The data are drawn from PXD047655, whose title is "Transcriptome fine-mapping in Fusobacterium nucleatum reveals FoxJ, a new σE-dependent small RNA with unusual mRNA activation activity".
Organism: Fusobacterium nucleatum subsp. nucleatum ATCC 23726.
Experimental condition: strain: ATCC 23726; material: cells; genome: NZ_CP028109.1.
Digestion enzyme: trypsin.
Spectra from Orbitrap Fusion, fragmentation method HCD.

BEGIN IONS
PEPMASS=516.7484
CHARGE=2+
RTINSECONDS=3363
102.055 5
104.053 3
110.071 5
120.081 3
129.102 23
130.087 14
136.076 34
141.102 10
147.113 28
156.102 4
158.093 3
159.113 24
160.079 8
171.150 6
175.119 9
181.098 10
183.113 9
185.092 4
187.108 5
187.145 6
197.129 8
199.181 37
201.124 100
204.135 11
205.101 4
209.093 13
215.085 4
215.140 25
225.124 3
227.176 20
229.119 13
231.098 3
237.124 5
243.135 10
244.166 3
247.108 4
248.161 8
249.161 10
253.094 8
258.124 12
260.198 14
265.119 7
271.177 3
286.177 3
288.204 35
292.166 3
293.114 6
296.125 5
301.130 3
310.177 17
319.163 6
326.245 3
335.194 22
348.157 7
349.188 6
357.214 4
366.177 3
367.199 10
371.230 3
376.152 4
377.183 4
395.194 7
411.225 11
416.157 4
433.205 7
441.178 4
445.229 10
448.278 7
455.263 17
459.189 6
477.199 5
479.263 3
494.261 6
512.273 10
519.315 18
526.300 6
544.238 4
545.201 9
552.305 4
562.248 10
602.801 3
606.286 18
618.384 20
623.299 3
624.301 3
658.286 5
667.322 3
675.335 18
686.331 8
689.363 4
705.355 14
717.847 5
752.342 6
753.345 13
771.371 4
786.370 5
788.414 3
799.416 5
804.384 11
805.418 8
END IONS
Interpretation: DLEYTTYK
Estimated confidence: 0.99
Alternatives: n/a
PTMs: none
Calculated mass: 1031.4811 Da
Error: +1.1 ppm
Bond coverage: 6 of 7
Protein: Isoleucine--tRNA ligase (ileS, Q8RH47)
Residues: 298-305
Stretches of unproven order: D1-L2
Interpreted peaks: Imm-E = 102.055 | y1-H2O+ = 129.102 | y1-NH3+ = 130.087 | Imm-Y = 136.076 | y1+ = 147.113 | a2+ = 201.124 | b2+ = 229.119 | y2-H2O+ = 292.166 | y2+ = 310.177 | y3+ = 411.225 | y4-H2O+ = 494.261 | y4+ = 512.273 | y5+ = 675.335 | y6-H2O+ = 786.370 | y6+ = 804.384
Further peaks fit a co-eluting peptide: MTLC(cam)APGGPK, 2+, precursor 516.25. Ions: y2+ = 244.166 | y5+ = 455.263 | y6+ = 526.300 | y7+ = 686.331 | y8+ = 799.416